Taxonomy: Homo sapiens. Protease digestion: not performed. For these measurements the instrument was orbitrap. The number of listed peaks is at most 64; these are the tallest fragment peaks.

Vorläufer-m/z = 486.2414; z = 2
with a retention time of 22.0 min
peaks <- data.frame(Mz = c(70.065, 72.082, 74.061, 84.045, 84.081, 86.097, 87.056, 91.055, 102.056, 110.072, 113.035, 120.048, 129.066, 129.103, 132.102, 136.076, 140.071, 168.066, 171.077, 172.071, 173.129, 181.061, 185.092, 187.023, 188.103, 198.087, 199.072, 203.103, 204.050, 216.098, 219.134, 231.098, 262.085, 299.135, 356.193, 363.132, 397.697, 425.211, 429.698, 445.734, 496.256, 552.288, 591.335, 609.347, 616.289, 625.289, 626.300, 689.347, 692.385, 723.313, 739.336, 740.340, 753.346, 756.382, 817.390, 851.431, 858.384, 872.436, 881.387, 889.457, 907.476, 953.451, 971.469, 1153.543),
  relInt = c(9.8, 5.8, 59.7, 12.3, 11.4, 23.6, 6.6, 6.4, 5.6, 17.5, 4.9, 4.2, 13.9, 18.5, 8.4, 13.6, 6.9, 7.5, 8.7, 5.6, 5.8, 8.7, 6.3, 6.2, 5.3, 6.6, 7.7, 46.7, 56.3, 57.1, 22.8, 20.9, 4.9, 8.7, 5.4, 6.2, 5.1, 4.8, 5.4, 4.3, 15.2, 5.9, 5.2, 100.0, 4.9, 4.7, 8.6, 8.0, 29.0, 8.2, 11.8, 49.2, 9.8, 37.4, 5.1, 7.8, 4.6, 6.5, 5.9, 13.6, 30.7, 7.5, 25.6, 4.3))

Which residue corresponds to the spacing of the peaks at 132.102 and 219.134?
The spacing comes out at 87.032. That corresponds to serine (S), residue mass 87.032.

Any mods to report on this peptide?
Yes, this peptide carries oxidation on M3.

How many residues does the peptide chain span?
Length: 8 residues.

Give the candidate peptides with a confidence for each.
TNM[+15.9949]PRHSL (99%)

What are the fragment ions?
  70.065 imm P
  74.061 a1
  86.097 imm L/I
  87.056 imm N
  110.072 imm H
  132.102 y1
  188.103 a2
  198.087 b2-18
  199.072 b2-17
  216.098 b2
  219.134 y2
  262.085 internal NM[+15.9949]
  299.135 b3-64
  356.193 y3
  363.132 b3
  552.288 b5-64
  591.335 y5-18
  609.347 y5
  616.289 b5
  689.347 b6-64
  692.385 y6-64
  753.346 b6
  756.382 y6
  971.469 precursor

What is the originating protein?
Delta and Notch-like epidermal growth factor-related receptor (DNER, Q8NFT8), residues 632 to 639.

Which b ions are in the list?
b2, b3, b5 and b6.

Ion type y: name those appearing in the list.
y1, y2, y3, y5 and y6.